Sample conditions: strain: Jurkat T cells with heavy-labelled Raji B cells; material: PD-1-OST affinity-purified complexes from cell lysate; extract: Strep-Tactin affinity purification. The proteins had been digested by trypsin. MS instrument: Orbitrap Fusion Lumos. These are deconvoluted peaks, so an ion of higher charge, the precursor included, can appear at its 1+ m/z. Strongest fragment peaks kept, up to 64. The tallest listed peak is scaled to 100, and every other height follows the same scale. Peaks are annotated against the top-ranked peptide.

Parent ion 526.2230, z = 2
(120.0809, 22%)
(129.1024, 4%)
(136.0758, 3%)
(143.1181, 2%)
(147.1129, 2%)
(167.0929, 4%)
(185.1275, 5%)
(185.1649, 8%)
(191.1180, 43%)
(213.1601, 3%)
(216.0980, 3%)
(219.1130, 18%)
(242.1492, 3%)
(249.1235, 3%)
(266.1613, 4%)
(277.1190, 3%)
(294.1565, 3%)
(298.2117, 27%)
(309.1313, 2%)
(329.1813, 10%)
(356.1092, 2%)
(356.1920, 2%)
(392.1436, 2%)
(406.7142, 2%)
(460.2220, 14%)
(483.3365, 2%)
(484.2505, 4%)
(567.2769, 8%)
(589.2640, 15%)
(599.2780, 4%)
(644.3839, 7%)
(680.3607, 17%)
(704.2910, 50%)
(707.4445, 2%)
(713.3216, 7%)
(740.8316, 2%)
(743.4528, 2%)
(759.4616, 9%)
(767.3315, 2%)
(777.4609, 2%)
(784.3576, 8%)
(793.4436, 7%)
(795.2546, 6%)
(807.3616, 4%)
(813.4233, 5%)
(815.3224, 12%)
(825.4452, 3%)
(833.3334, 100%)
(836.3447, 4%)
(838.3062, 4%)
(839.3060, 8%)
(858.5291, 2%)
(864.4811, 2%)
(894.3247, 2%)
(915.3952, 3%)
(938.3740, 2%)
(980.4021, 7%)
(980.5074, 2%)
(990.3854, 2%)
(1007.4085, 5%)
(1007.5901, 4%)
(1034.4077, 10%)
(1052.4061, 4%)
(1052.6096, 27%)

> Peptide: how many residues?
Number of residues: 9.

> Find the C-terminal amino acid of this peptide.
Arginine (R).

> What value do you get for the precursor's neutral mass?
Result 1050.431 Da; calc: (m/z − 1.00728) × 2.

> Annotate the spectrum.
| m/z | ion |
|---|---|
| 185.1275 | y1 |
| 242.1492 | y2 |
| 329.1813 | y3 |
| 460.2220 | y4 |
| 589.2640 | y5 |
| 704.2910 | y6 |
| 833.3334 | y7 |
| 980.4021 | y8 |
| 219.1130 | b2 |
| 815.3224 | y7-H2O |
| 191.1180 | a2 |
| 249.1235 | internal FE-CO |
| 277.1190 | internal FE |
| 392.1436 | internal FED |
| 120.0809 | imm. F |

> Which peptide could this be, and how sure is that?
AFEDEMSGR(+10.01)
Estimated confidence: 0.99